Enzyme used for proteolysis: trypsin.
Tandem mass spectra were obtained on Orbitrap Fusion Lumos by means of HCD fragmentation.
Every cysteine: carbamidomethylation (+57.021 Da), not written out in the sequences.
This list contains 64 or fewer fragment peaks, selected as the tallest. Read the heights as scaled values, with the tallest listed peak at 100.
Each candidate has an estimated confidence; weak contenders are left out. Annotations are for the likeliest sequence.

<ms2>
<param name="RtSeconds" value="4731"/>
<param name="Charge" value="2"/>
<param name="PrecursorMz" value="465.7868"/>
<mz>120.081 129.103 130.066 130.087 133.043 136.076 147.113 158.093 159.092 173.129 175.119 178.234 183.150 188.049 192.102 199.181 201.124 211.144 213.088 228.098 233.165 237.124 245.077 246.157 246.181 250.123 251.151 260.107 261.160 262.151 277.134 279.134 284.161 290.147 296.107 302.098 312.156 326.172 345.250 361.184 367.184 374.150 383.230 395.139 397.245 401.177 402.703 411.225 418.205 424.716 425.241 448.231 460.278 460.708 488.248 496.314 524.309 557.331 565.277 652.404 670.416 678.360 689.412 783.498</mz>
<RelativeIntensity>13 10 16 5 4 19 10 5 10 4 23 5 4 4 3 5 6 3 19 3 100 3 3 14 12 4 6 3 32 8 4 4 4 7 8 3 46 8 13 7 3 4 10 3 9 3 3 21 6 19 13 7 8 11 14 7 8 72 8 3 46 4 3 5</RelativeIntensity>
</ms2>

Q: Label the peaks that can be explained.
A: 147.113 y1 | 246.181 y2 | 345.250 y3 | 460.278 y4 | 557.331 y5 | 670.416 y6 | 783.498 y7 | 261.160 b2 | 129.103 y1-H2O | 130.087 y1-NH3 | 233.165 a2 | 183.150 internal-IP-CO | 211.144 internal-IP | 213.088 internal-PN[Deamidated] | 312.156 internal-PN[Deamidated]V | 326.172 internal-IPN[Deamidated] | 411.225 internal-PN[Deamidated]VV | 425.241 internal-IPN[Deamidated]V | 120.081 imm. F

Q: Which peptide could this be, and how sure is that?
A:
1. FIIPN[Deamidated]VVK [near certain]

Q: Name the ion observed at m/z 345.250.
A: m/z 345.250 is labelled y3, which refers to the last 3 residues (VVK), charge 1+.